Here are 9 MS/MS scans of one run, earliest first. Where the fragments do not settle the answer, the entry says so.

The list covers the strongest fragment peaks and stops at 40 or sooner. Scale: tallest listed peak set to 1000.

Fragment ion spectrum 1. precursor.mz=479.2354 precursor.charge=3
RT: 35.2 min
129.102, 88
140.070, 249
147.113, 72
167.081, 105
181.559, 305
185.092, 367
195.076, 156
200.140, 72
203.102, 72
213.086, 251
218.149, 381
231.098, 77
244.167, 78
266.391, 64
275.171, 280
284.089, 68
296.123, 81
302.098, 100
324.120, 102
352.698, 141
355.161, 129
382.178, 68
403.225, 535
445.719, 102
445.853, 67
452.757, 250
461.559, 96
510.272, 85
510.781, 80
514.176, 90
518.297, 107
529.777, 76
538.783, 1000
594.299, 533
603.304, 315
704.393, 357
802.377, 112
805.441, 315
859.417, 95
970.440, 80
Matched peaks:
  129.10 y1-H2O
  147.11 y1
  200.14 y2-H2O
  203.10 a2
  213.09 b2-H2O
  218.15 y2
  231.10 b2
  284.09 internal EGD-H2O
  302.10 internal EGD
  352.70 y6^2
  403.23 y7^2
  452.76 y8^2
  510.27 y9^2
  514.18 b5-H2O
  518.30 y4
  529.78 y10-H2O^2
  538.78 y10^2
  594.30 y11-H2O^2
  603.30 y11^2
  704.39 y6
  805.44 y7
Rank 1: ETEGDVTSVK[Carbamidomethyl]DAK
Posterior probability: 50%
Other contenders: ETEGDVTSVKD[Carbamidomethyl]AK [20%]
The fragments leave the site open.

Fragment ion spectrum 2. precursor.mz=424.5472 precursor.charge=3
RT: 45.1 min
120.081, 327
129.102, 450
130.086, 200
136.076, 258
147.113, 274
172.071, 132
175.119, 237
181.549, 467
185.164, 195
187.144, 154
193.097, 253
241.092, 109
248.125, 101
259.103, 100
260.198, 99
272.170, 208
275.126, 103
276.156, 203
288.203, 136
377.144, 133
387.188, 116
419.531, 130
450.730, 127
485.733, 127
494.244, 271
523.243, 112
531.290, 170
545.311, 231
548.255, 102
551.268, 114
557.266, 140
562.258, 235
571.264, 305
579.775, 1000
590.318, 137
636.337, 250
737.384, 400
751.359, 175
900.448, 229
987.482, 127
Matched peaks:
  120.08 immonium F
  129.10 y1-H2O
  130.09 y1-NH3
  136.08 immonium Y
  147.11 y1
  172.07 internal GN
  241.09 internal GNS-H2O
  259.10 internal GNS
  276.16 y2
  387.19 y3-H2O
  450.73 y6^2
  485.73 y7-NH3^2
  494.24 y7^2
  551.27 y8^2
  571.26 y9-NH3^2
  579.78 y9^2
  590.32 y4
  737.38 y5
  900.45 y6
  987.48 y7
Rank 1: IGNSYFK[Carbamidomethyl]EEK
Posterior probability: 75%

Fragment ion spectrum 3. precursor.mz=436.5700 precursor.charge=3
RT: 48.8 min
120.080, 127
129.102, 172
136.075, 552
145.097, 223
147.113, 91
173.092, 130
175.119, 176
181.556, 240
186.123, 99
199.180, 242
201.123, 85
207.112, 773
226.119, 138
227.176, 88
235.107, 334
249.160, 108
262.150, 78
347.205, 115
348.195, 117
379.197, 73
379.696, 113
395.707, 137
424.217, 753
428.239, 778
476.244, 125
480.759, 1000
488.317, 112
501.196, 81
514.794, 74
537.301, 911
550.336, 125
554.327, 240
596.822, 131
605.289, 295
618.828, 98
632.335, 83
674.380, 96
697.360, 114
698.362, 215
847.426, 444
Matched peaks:
  136.08 immonium Y
  145.10 internal AT-CO
  173.09 internal AT
  175.12 y1
  199.18 internal LL-CO
  207.11 a2
  227.18 internal LL
  235.11 b2
  347.21 y3
  348.20 b3
  395.71 y6^2
  424.22 y7^2
  476.24 y4
  480.76 y8^2
  537.30 y9^2
  605.29 y5
  618.83 y10^2
  847.43 y7
Rank 1: AYLLGK[Carbamidomethyl]EEATR
Posterior probability: 75%

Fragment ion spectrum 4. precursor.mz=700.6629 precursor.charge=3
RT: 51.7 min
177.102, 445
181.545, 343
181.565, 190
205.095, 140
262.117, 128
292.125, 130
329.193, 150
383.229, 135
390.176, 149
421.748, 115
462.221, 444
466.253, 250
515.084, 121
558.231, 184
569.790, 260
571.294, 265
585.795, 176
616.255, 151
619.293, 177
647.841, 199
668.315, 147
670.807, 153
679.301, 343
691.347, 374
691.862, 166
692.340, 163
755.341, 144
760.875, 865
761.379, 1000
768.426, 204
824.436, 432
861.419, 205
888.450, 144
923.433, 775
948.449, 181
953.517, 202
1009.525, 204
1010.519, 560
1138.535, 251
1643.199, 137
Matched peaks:
  177.10 a2
  205.10 b2
  292.13 b3
  383.23 internal PSVV
  462.22 y8^2
  466.25 y3
  619.29 y11^2
  668.32 y5
  755.34 y6
  760.88 y14^2
  761.38 y14^2+i
  861.42 y16^2
  923.43 y8
  948.45 y18^2
  1138.54 y10
Rank 1: GFSSSNPSVVSQPASSDPH[Carbamidomethyl]R
Posterior probability: 70%

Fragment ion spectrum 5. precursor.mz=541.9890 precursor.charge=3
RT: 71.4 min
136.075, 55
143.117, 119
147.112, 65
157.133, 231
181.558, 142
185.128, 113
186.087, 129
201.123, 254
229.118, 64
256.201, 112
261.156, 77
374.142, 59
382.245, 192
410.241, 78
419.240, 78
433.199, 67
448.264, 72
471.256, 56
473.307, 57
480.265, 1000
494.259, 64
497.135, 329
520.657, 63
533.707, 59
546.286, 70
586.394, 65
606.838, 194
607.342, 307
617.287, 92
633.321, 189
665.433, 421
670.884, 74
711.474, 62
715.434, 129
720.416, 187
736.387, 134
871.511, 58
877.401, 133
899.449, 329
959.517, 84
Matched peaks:
  147.11 y1
  157.13 a2
  185.13 b2
  256.20 a3
  261.16 y2
  382.25 internal VKPG
  448.26 y8-CH4SO^2
  471.26 y8-H2O^2
  473.31 y4
  480.27 y8^2
  520.66 prec-CH4SO^3
  586.39 y5
  606.84 y11^2
  665.43 b7
  670.88 y12^2
  715.43 y6
  720.42 y13^2
  959.52 y8
Rank 1: AIVKPGVPM[Oxidation]EIVLNK
Posterior probability: 90%
Other contenders: AIVKPGVP[Oxidation]MEIVLNK [10%]
The fragments leave the site open.
Modifications: oxidation on M9; Formula: C74H130N18O20S; Specificity: one end was not made by the enzyme

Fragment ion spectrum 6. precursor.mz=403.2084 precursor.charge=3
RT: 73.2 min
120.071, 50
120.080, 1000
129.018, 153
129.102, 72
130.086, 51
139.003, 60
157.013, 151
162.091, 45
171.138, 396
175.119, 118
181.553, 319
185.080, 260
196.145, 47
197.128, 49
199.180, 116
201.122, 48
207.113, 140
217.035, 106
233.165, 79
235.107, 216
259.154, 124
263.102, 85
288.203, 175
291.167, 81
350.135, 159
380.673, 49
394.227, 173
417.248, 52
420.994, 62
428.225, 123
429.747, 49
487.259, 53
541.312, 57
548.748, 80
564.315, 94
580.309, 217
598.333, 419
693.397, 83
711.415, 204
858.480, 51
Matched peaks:
  120.08 immonium F
  129.10 y1-H2O
  130.09 y1-NH3
  207.11 a2
  235.11 b2
  263.10 internal DF
  350.14 b3
  428.23 y3
  429.75 y7^2
  487.26 y8^2
  541.31 y4
  598.33 y5
  693.40 y6-H2O
  711.42 y6
  858.48 y7
Rank 1: FSDFLGLH[Carbamidomethyl]SK
Posterior probability: 45%
Other contenders: FSDFLGLHSK[Carbamidomethyl] [15%]
The fragments leave the site open.

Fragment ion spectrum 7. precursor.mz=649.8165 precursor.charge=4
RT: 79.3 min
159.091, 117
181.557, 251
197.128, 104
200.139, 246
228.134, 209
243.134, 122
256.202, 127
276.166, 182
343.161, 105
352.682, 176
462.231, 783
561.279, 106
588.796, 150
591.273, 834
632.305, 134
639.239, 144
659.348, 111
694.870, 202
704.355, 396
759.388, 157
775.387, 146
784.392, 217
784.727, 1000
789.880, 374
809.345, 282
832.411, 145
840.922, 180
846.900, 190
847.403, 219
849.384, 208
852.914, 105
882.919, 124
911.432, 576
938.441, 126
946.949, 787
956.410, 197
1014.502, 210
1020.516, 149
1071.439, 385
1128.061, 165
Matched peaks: no ion series assigned
Rank 1: none found

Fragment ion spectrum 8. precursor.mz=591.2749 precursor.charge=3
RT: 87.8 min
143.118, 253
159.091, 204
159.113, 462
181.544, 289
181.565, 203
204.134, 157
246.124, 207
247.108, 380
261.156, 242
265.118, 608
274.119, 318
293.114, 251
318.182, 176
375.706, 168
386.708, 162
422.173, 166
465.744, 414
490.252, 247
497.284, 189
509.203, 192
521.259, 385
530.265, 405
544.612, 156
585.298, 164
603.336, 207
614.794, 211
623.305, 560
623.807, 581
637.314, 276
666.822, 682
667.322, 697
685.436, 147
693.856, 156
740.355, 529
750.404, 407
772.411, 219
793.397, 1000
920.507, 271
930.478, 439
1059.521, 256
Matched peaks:
  159.09 immonium W
  204.13 y1
  246.12 internal SW-CO
  261.16 y2
  265.12 a2
  274.12 internal SW
  293.11 b2
  386.71 y6^2
  422.17 b3-H2O
  465.74 y8^2
  497.28 y4
  509.20 b4-H2O
  521.26 y9-H2O^2
  530.27 y9^2
  614.79 y10-NH3^2
  623.31 y10^2
  623.81 y10^2+i
  666.82 y11^2
  667.32 y11^2+i
  740.36 y12^2
  772.41 y6
  930.48 y8
  1059.52 y9
Rank 1: EYFSWEGTFQHVGK[Carbamidomethyl]
Posterior probability: 70%

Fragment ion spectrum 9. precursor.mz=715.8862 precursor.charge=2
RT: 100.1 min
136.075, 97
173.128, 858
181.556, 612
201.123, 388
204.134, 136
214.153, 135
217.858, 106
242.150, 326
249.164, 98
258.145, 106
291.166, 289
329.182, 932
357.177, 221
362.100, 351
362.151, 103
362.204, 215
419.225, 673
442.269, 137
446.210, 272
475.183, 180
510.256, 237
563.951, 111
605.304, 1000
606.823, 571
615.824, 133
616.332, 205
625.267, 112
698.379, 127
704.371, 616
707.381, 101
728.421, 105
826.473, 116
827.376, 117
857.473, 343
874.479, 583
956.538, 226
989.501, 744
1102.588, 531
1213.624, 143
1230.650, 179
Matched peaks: no ion series assigned
Rank 1: none found

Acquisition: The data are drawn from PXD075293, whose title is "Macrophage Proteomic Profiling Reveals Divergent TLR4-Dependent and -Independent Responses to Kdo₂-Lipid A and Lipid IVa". Taxonomy: Mus musculus. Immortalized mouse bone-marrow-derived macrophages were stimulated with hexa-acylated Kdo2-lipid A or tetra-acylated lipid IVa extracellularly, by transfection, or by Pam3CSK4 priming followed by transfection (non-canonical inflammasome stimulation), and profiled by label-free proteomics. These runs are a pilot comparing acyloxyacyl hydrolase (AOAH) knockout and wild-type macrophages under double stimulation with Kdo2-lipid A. The sample: strain: immortalized bone-marrow-derived macrophages (iBMDM); material: cells; genotype: wild type; treatment: Pam3CSK4 priming then transfected Kdo2-lipid A (double stimulation); time: 6 h priming then 24 h transfection. Digestion protease: trypsin. Fragmentation: HCD; instrument: LTQ Orbitrap Elite.